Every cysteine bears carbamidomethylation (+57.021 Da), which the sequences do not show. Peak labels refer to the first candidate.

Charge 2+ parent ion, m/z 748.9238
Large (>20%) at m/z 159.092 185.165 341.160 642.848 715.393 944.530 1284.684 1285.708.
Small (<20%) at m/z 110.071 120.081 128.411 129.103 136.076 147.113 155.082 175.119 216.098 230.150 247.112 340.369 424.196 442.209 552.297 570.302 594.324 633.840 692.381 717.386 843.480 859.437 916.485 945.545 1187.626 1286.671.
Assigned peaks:
175.119	y1
715.393	y6
843.480	y7
944.530	y8
1187.626	y10
594.324	y10^2
1284.684	y11
642.848	y11^2
692.381	y12^2
633.840	y11-H2O^2
185.165	a2
155.082	int. PG
230.150	int. TK
341.160	int. PGW
442.209	int. PGWT
570.302	int. PGWTK
159.092	Imm-W
Candidate: LVPGWTKPICIGR (99%)
Mods: only the fixed ones; Formula: C69H113N19O16S; Theoretical neutral mass: 1495.8333 Da; Error: -0.2 ppm; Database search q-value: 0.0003; Protein: Isocitrate dehydrogenase [NADP] (LOC101268602, A0A3Q7E8I1); Residues: 122-134; Order not fixed by the main ion series: G4-W5, P8-G12

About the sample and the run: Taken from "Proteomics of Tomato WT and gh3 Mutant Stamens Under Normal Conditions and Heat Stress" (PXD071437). Organism of origin: Solanum lycopersicum. Recorded for this sample: strain: Micro-Tom; material: stamens from 10 mm floral buds. enzyme=trypsin. Acquisition was done on Q Exactive.